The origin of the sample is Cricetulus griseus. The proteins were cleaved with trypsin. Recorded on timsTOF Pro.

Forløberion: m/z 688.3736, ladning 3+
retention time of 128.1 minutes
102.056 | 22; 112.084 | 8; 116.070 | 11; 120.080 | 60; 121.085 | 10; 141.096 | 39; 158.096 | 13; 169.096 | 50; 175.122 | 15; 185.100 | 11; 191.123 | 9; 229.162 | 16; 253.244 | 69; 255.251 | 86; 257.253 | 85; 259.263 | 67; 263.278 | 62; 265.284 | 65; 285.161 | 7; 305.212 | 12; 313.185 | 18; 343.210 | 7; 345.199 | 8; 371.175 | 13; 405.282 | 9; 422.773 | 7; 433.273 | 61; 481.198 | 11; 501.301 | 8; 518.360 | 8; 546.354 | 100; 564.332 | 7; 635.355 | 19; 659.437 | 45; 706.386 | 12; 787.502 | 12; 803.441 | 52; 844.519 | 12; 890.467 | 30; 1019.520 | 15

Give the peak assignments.
  175.122 y1 +R
  635.355 y5
  706.386 y6 +A
  803.441 y7 +P
  890.467 y8 +S
  1019.520 y9 +E
  433.273 b1 +(+304.21)-Q
  546.354 b2 +I
  659.437 b3 +I
  787.502 b4 +Q
  844.519 b5 +G
  405.282 a1
  518.360 a2
  102.056 imm(E)
  120.080 imm(F)
  305.212 intact tag
  121.085 imm(F) 13C

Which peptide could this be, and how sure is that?
(+304.21)-QIIQGAEESPAAFLER, 99%

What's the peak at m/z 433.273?
At m/z 433.273 the ion is b1, which denotes the first residue (Q), charge 1+.

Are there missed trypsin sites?
No missed cleavages.

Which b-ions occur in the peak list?
b1, b2, b3, b4 and b5.